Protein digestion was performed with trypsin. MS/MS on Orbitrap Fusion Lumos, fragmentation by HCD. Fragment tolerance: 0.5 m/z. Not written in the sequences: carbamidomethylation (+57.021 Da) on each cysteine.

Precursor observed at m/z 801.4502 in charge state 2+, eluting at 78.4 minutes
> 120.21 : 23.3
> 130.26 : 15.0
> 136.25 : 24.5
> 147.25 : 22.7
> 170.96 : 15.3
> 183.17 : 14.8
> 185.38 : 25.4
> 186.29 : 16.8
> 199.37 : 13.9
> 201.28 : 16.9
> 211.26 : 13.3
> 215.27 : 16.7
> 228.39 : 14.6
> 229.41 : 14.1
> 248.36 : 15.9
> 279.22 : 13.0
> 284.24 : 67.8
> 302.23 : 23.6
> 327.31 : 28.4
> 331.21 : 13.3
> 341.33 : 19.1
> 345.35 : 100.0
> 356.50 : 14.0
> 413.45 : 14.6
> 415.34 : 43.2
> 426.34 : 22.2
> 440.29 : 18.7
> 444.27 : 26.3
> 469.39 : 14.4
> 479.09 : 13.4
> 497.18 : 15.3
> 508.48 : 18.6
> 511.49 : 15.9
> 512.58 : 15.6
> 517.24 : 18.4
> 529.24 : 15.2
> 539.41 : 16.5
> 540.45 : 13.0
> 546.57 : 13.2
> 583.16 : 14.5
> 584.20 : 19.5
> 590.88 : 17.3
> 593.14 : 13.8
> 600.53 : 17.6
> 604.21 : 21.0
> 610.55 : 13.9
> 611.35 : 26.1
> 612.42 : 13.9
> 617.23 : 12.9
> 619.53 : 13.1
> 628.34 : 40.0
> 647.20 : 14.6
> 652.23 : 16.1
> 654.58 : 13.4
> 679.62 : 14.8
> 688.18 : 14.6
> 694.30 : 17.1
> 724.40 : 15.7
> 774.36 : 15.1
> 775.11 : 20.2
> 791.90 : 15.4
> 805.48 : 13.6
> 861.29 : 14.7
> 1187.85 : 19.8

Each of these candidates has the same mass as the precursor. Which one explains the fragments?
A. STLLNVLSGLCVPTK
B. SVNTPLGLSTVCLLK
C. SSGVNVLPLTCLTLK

Answer: A (STLLNVLSGLCVPTK). The b and y ions that match come to 12 for A, 3 for B and 2 for C.

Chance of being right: 99%
Explained peaks: 147.25 -> y1, 248.36 -> y2, 284.24 -> b3-H2O, 302.23 -> b3, 327.31 -> y3-H2O, 345.35 -> y3, 415.34 -> b4, 426.34 -> y4-H2O, 444.27 -> y4, 511.49 -> b5-H2O, 529.24 -> b5, 600.53 -> a6, 604.21 -> y5, 610.55 -> b6-H2O, 611.35 -> b6-NH3, 612.42 -> b6-NH3 13C, 628.34 -> b6, 724.40 -> b7-NH3, 774.36 -> y7, 1187.85 -> y11